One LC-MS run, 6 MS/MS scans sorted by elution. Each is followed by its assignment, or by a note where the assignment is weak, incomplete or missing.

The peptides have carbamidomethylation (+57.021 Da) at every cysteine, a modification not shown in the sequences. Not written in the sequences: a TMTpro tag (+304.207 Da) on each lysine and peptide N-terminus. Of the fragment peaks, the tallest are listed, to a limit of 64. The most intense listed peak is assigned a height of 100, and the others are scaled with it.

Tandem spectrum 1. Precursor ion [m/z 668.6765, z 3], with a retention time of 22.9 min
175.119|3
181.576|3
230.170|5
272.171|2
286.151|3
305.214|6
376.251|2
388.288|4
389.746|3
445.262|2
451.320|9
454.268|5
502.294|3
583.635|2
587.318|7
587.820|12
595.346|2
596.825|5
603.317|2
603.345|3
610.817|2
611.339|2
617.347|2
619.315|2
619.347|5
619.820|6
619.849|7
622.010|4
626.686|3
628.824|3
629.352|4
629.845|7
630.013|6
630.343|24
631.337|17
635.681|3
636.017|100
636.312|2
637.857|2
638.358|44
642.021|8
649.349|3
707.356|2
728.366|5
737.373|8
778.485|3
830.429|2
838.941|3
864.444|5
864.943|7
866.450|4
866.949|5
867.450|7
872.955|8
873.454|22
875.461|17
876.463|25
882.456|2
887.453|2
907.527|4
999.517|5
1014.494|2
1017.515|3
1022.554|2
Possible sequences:
- AGS(+79.97)EPRDEGGGRK, probability 0.99
Modified residues: phosphorylation on S3
Matched intensity: 46%
Taxon: Mus musculus
Stretches of unproven order: G2-E4, P5-R6, G9-R12
Interpreted peaks:
175.119|3 [unassigned]
181.576|3 [unassigned]
230.170|5 [unassigned]
272.171|2 [unassigned]
286.151|3 [unassigned]
305.214|6 [intact tag]
376.251|2 [b1]
388.288|4 [unassigned]
389.746|3 [y5^2+]
445.262|2 [y6-H2O^2+]
451.320|9 [y1]
454.268|5 [y6^2+]
502.294|3 [b3-H3PO4]
583.635|2 [unassigned]
587.318|7 [unassigned]
587.820|12 [unassigned]
595.346|2 [unassigned]
596.825|5 [unassigned]
603.317|2 [unassigned]
603.345|3 [unassigned]
610.817|2 [unassigned]
611.339|2 [unassigned]
617.347|2 [unassigned]
619.315|2 [unassigned]
619.347|5 [unassigned]
619.820|6 [unassigned]
619.849|7 [unassigned]
622.010|4 [unassigned]
626.686|3 [unassigned]
628.824|3 [unassigned]
629.352|4 [y9-H2O^2+]
629.845|7 [y9-NH3^2+]
630.013|6 [unassigned]
630.343|24 [unassigned]
631.337|17 [b4-H3PO4]
635.681|3 [unassigned]
636.017|100 [prec-H3PO4^3+]
636.312|2 [unassigned]
637.857|2 [unassigned]
638.358|44 [y9^2+]
642.021|8 [unassigned]
649.349|3 [unassigned]
707.356|2 [unassigned]
728.366|5 [b12-H3PO4^2+]
737.373|8 [unassigned]
778.485|3 [y5]
830.429|2 [unassigned]
838.941|3 [unassigned]
864.444|5 [unassigned]
864.943|7 [unassigned]
866.450|4 [unassigned]
866.949|5 [unassigned]
867.450|7 [unassigned]
872.955|8 [unassigned]
873.454|22 [unassigned]
875.461|17 [unassigned]
876.463|25 [unassigned]
882.456|2 [unassigned]
887.453|2 [unassigned]
907.527|4 [y6]
999.517|5 [b7-H3PO4]
1014.494|2 [unassigned]
1017.515|3 [unassigned]
1022.554|2 [y7]

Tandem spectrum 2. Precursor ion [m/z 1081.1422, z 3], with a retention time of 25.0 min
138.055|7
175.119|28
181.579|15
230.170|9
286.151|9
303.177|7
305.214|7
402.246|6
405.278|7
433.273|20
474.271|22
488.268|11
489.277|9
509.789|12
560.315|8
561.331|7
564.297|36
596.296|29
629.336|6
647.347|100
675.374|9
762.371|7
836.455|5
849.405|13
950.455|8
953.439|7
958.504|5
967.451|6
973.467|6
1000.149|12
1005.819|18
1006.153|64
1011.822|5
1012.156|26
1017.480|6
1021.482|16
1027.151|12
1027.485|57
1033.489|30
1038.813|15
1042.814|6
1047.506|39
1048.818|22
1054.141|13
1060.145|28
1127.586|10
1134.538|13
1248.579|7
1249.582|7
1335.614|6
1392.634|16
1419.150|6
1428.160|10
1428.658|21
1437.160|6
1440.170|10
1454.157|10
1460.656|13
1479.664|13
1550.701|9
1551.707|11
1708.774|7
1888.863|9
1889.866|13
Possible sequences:
- QQNSGRM(+15.99)S(+79.97)PM(+15.99)GTASGSNSPTSDSASVQR, probability 0.98
Modified residues: oxidation on M7, phosphorylation on S8 and oxidation on M10
Matched intensity: 45%
Taxon: Mus musculus
Stretches of unproven order: S4-R6, M7-M10, G11-T12
Interpreted peaks:
138.055|7 [unassigned]
175.119|28 [y1]
181.579|15 [unassigned]
230.170|9 [unassigned]
286.151|9 [y2-NH3]
303.177|7 [y2]
305.214|7 [intact tag]
402.246|6 [y3]
405.278|7 [a1]
433.273|20 [b1]
474.271|22 [unassigned]
488.268|11 [b6^2+]
489.277|9 [y4]
509.789|12 [unassigned]
560.315|8 [y5]
561.331|7 [b2]
564.297|36 [unassigned]
596.296|29 [b8-H3PO4^2+]
629.336|6 [y6-H2O]
647.347|100 [y6]
675.374|9 [b3]
762.371|7 [y7]
836.455|5 [unassigned]
849.405|13 [y8]
950.455|8 [y9]
953.439|7 [unassigned]
958.504|5 [b6-NH3]
967.451|6 [unassigned]
973.467|6 [unassigned]
1000.149|12 [unassigned]
1005.819|18 [unassigned]
1006.153|64 [unassigned]
1011.822|5 [unassigned]
1012.156|26 [unassigned]
1017.480|6 [unassigned]
1021.482|16 [unassigned]
1027.151|12 [unassigned]
1027.485|57 [unassigned]
1033.489|30 [unassigned]
1038.813|15 [unassigned]
1042.814|6 [unassigned]
1047.506|39 [y10]
1048.818|22 [unassigned]
1054.141|13 [unassigned]
1060.145|28 [unassigned]
1127.586|10 [unassigned]
1134.538|13 [y11]
1248.579|7 [y12]
1249.582|7 [y12 M+1]
1335.614|6 [y13]
1392.634|16 [y14]
1419.150|6 [unassigned]
1428.160|10 [unassigned]
1428.658|21 [unassigned]
1437.160|6 [unassigned]
1440.170|10 [unassigned]
1454.157|10 [unassigned]
1460.656|13 [unassigned]
1479.664|13 [y15]
1550.701|9 [y16]
1551.707|11 [y16 M+1]
1708.774|7 [y18]
1888.863|9 [y20-CH4SO]
1889.866|13 [y20-CH4SO M+1]

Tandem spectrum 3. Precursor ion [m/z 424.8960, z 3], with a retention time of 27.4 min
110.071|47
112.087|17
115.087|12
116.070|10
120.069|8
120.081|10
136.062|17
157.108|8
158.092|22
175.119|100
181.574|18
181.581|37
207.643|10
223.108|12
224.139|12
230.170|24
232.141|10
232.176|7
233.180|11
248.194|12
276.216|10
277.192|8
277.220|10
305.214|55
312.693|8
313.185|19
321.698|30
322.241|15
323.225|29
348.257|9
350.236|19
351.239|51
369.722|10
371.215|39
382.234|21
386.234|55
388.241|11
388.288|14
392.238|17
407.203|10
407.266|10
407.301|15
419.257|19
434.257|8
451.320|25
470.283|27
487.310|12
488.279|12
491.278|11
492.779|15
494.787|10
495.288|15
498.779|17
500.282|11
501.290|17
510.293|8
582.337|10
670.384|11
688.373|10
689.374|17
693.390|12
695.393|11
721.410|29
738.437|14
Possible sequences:
- NS(+79.97)SLVGRR, probability 0.85
- NSS(+79.97)LVGRR, probability 0.15
The doubt is over which residue is modified.
Modified residues: phosphorylation on S2
Matched intensity: 28%
Taxon: Mus musculus
Stretches of unproven order: S2-L4, G6-R7
Interpreted peaks (top candidate):
110.071|47 [unassigned]
112.087|17 [imm. R-NH3]
115.087|12 [unassigned]
116.070|10 [unassigned]
120.069|8 [unassigned]
120.081|10 [unassigned]
136.062|17 [unassigned]
157.108|8 [y1-H2O]
158.092|22 [y1-NH3]
175.119|100 [y1]
181.574|18 [unassigned]
181.581|37 [unassigned]
207.643|10 [unassigned]
223.108|12 [unassigned]
224.139|12 [unassigned]
230.170|24 [unassigned]
232.141|10 [unassigned]
232.176|7 [unassigned]
233.180|11 [unassigned]
248.194|12 [unassigned]
276.216|10 [unassigned]
277.192|8 [unassigned]
277.220|10 [unassigned]
305.214|55 [intact tag]
312.693|8 [unassigned]
313.185|19 [unassigned]
321.698|30 [unassigned]
322.241|15 [unassigned]
323.225|29 [unassigned]
348.257|9 [unassigned]
350.236|19 [unassigned]
351.239|51 [unassigned]
369.722|10 [unassigned]
371.215|39 [y3-NH3]
382.234|21 [unassigned]
386.234|55 [unassigned]
388.241|11 [y3]
388.288|14 [unassigned]
392.238|17 [prec-H3PO4^3+]
407.203|10 [unassigned]
407.266|10 [unassigned]
407.301|15 [unassigned]
419.257|19 [b1]
434.257|8 [unassigned]
451.320|25 [unassigned]
470.283|27 [y4-NH3]
487.310|12 [y4]
488.279|12 [b2-H3PO4]
491.278|11 [unassigned]
492.779|15 [unassigned]
494.787|10 [unassigned]
495.288|15 [unassigned]
498.779|17 [unassigned]
500.282|11 [unassigned]
501.290|17 [unassigned]
510.293|8 [unassigned]
582.337|10 [unassigned]
670.384|11 [unassigned]
688.373|10 [unassigned]
689.374|17 [unassigned]
693.390|12 [unassigned]
695.393|11 [unassigned]
721.410|29 [unassigned]
738.437|14 [unassigned]

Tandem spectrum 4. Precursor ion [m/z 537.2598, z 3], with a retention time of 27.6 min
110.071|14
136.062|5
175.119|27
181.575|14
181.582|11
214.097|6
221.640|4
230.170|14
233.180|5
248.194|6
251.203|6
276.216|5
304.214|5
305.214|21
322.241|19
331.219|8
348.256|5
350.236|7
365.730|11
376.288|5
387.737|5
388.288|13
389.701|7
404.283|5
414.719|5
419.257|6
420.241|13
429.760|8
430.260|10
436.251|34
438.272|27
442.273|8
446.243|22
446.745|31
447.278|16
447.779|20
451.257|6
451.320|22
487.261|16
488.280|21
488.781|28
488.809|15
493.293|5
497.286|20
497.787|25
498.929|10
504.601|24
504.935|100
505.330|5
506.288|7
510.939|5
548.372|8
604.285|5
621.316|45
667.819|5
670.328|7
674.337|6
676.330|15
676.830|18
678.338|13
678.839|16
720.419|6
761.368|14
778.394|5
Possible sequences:
- NSDISQS(+79.97)YRR, probability 0.60
- NSDIS(+79.97)QSYRR, probability 0.35
The doubt is over which residue is modified.
Taxon: Mus musculus
Interpreted peaks (top candidate):
110.071|14 [unassigned]
136.062|5 [unassigned]
175.119|27 [y1]
181.575|14 [unassigned]
181.582|11 [unassigned]
214.097|6 [unassigned]
221.640|4 [unassigned]
230.170|14 [unassigned]
233.180|5 [unassigned]
248.194|6 [unassigned]
251.203|6 [unassigned]
276.216|5 [unassigned]
304.214|5 [unassigned]
305.214|21 [intact tag]
322.241|19 [unassigned]
331.219|8 [y2]
348.256|5 [unassigned]
350.236|7 [unassigned]
365.730|11 [unassigned]
376.288|5 [unassigned]
387.737|5 [unassigned]
388.288|13 [unassigned]
389.701|7 [y6-H3PO4^2+]
404.283|5 [unassigned]
414.719|5 [unassigned]
419.257|6 [b1]
420.241|13 [unassigned]
429.760|8 [unassigned]
430.260|10 [unassigned]
436.251|34 [unassigned]
438.272|27 [unassigned]
442.273|8 [unassigned]
446.243|22 [y7-H3PO4^2+]
446.745|31 [unassigned]
447.278|16 [unassigned]
447.779|20 [unassigned]
451.257|6 [unassigned]
451.320|22 [unassigned]
487.261|16 [unassigned]
488.280|21 [b2-H2O]
488.781|28 [unassigned]
488.809|15 [unassigned]
493.293|5 [unassigned]
497.286|20 [unassigned]
497.787|25 [unassigned]
498.929|10 [unassigned]
504.601|24 [prec-H3PO4^3+]
504.935|100 [unassigned]
505.330|5 [unassigned]
506.288|7 [b2]
510.939|5 [unassigned]
548.372|8 [unassigned]
604.285|5 [b3-NH3]
621.316|45 [b3]
667.819|5 [unassigned]
670.328|7 [unassigned]
674.337|6 [unassigned]
676.330|15 [unassigned]
676.830|18 [unassigned]
678.338|13 [unassigned]
678.839|16 [unassigned]
720.419|6 [unassigned]
761.368|14 [unassigned]
778.394|5 [y6-H3PO4]

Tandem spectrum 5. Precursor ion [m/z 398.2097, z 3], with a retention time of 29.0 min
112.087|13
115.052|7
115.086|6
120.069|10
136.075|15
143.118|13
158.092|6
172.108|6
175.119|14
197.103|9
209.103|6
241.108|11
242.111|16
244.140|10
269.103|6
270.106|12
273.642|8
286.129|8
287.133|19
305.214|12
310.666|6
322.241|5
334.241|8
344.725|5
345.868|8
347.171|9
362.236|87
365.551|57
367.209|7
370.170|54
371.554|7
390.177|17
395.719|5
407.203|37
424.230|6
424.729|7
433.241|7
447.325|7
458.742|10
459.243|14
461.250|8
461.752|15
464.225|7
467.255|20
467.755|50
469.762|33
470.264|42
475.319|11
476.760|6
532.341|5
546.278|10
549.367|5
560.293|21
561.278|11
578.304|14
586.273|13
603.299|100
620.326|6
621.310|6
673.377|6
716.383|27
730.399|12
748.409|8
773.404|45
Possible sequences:
- GIGRYS(+79.97)R, probability 0.95
Modified residues: phosphorylation on S6
Matched intensity: 29%
Taxon: Mus musculus
Stretches of unproven order: Y5-S6
Interpreted peaks:
112.087|13 [imm. R-NH3]
115.052|7 [unassigned]
115.086|6 [unassigned]
120.069|10 [unassigned]
136.075|15 [imm. Y]
143.118|13 [unassigned]
158.092|6 [y1-NH3]
172.108|6 [unassigned]
175.119|14 [y1]
197.103|9 [unassigned]
209.103|6 [unassigned]
241.108|11 [unassigned]
242.111|16 [unassigned]
244.140|10 [y2-H3PO4]
269.103|6 [unassigned]
270.106|12 [unassigned]
273.642|8 [unassigned]
286.129|8 [unassigned]
287.133|19 [unassigned]
305.214|12 [intact tag]
310.666|6 [y5-H3PO4^2+]
322.241|5 [unassigned]
334.241|8 [a1]
344.725|5 [b4^2+]
345.868|8 [unassigned]
347.171|9 [unassigned]
362.236|87 [b1]
365.551|57 [prec-H3PO4^3+]
367.209|7 [y6-H3PO4^2+]
370.170|54 [unassigned]
371.554|7 [unassigned]
390.177|17 [unassigned]
395.719|5 [unassigned]
407.203|37 [y3-H3PO4]
424.230|6 [unassigned]
424.729|7 [unassigned]
433.241|7 [unassigned]
447.325|7 [a2]
458.742|10 [unassigned]
459.243|14 [unassigned]
461.250|8 [unassigned]
461.752|15 [unassigned]
464.225|7 [unassigned]
467.255|20 [unassigned]
467.755|50 [unassigned]
469.762|33 [unassigned]
470.264|42 [unassigned]
475.319|11 [b2]
476.760|6 [unassigned]
532.341|5 [b3]
546.278|10 [unassigned]
549.367|5 [unassigned]
560.293|21 [unassigned]
561.278|11 [unassigned]
578.304|14 [unassigned]
586.273|13 [unassigned]
603.299|100 [unassigned]
620.326|6 [y5-H3PO4]
621.310|6 [unassigned]
673.377|6 [unassigned]
716.383|27 [unassigned]
730.399|12 [unassigned]
748.409|8 [unassigned]
773.404|45 [unassigned]

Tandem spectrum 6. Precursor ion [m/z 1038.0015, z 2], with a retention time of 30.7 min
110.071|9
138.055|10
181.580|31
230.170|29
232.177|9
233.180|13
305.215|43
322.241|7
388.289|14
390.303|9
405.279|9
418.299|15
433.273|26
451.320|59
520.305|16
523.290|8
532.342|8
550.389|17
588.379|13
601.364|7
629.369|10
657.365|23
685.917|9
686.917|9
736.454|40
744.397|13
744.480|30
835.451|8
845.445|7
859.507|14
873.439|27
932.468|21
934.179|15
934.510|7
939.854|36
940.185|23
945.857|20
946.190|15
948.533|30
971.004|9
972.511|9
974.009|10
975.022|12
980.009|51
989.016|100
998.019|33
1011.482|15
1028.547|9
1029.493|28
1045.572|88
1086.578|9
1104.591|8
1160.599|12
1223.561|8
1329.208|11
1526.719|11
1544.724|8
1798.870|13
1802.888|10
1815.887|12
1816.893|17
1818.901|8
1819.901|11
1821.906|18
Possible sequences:
- QSHSESS(+79.97)PDGEVK, probability 0.80
- QSHSES(+79.97)SPDGEVK, probability 0.15
The doubt is over which residue is modified.
Taxon: Mus musculus
Interpreted peaks (top candidate):
110.071|9 [imm. H]
138.055|10 [unassigned]
181.580|31 [unassigned]
230.170|29 [unassigned]
232.177|9 [unassigned]
233.180|13 [unassigned]
305.215|43 [intact tag]
322.241|7 [unassigned]
388.289|14 [unassigned]
390.303|9 [unassigned]
405.279|9 [a1]
418.299|15 [unassigned]
433.273|26 [b1]
451.320|59 [y1]
520.305|16 [b2]
523.290|8 [unassigned]
532.342|8 [unassigned]
550.389|17 [y2]
588.379|13 [unassigned]
601.364|7 [unassigned]
629.369|10 [a3]
657.365|23 [b3]
685.917|9 [unassigned]
686.917|9 [unassigned]
736.454|40 [y4]
744.397|13 [b4]
744.480|30 [unassigned]
835.451|8 [unassigned]
845.445|7 [a5]
859.507|14 [unassigned]
873.439|27 [b5]
932.468|21 [unassigned]
934.179|15 [unassigned]
934.510|7 [unassigned]
939.854|36 [unassigned]
940.185|23 [unassigned]
945.857|20 [unassigned]
946.190|15 [unassigned]
948.533|30 [y6]
971.004|9 [unassigned]
972.511|9 [unassigned]
974.009|10 [unassigned]
975.022|12 [unassigned]
980.009|51 [unassigned]
989.016|100 [prec-H3PO4^2+]
998.019|33 [unassigned]
1011.482|15 [unassigned]
1028.547|9 [unassigned]
1029.493|28 [prec-NH3^2+]
1045.572|88 [unassigned]
1086.578|9 [unassigned]
1104.591|8 [y8-H3PO4]
1160.599|12 [unassigned]
1223.561|8 [unassigned]
1329.208|11 [unassigned]
1526.719|11 [b12-H3PO4]
1544.724|8 [unassigned]
1798.870|13 [unassigned]
1802.888|10 [unassigned]
1815.887|12 [unassigned]
1816.893|17 [unassigned]
1818.901|8 [unassigned]
1819.901|11 [unassigned]
1821.906|18 [unassigned]

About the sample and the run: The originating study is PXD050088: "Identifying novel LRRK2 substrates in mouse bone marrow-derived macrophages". This sample is of Mus musculus origin. Conditions of this sample: material: bone marrow-derived macrophages. The digestion used trypsin. The instrument was Orbitrap Eclipse, and the fragmentation method was HCD.